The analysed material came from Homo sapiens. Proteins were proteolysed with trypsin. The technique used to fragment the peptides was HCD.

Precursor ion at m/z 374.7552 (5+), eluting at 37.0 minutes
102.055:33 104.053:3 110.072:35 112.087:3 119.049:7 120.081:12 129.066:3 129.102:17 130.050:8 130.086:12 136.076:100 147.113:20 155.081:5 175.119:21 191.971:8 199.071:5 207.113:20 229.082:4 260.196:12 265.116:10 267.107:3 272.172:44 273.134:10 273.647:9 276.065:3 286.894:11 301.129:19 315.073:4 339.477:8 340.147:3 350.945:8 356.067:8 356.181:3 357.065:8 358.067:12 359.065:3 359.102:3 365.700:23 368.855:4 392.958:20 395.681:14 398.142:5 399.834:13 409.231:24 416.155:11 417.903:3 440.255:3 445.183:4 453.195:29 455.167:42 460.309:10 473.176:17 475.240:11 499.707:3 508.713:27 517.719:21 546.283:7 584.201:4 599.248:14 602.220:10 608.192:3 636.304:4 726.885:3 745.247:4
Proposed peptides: {"HYN(+0.98)GEAYEDDEHHPR": "high"}
Mods: deamidation on N3
Chemical formula: C79H104N24O30
Calculated mass: 1868.7350 Da
Intensity explained: 62%
Bonds covered: 12 of 14
Protein's organism: Homo sapiens
Order taken from the database: H1-Y2, D10-E11
Identified fragments:
102.055 → E immonium
110.072 → H immonium
112.087 → R-NH3 immonium
136.076 → Y immonium
175.119 → y1
267.107 → EH internal
272.172 → y2
273.134 → a2
273.647 → y4^2+
301.129 → b2
395.681 → y6^2+
398.142 → b3-H2O
399.834 → y9^3+
409.231 → y3
416.155 → b3
445.183 → a4
453.195 → y7^2+
455.167 → b4-H2O
473.176 → b4
508.713 → y8-H2O^2+
517.719 → y8^2+
546.283 → y4
584.201 → b5-H2O
599.248 → y9^2+
602.220 → b5